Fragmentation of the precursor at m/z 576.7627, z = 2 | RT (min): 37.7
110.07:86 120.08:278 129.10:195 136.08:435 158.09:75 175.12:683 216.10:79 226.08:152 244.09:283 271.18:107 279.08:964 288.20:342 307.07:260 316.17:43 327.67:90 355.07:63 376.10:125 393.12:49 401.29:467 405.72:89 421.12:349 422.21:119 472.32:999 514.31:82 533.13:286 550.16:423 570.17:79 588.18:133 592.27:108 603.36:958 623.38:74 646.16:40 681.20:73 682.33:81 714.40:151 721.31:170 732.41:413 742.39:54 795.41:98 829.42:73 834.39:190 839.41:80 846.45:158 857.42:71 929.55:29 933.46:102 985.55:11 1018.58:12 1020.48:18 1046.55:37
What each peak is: 472.32: y4 | 279.08: a2 | 603.36: y5 | 175.12: y1 | 401.29: y3 | 136.08: imm Y | 550.16: b4 | 732.41: y6 | 421.12: b3 | 288.20: y2 | 533.13: b4-17 | 244.09: int. NE | 307.07: b2 | 846.45: y7 | 226.08: int. NE-18 | 714.40: y6-18 | 271.18: y2-17 | 216.10: int. NE-28 | 158.09: y1-17 | 829.42: y7-17 | 681.20: b5 | 393.12: a3 | 316.17: int. MAL
Candidate: C(pyrocam)YNEMALIR
Estimated confidence: likely, 75%
Alternative assignments: other (long shot, 25%)
Neutral mass: 1151.511 Da

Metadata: The origin of the sample is Homo sapiens. Digestion of the proteins employed trypsin. Tandem mass spectra were obtained by HCD.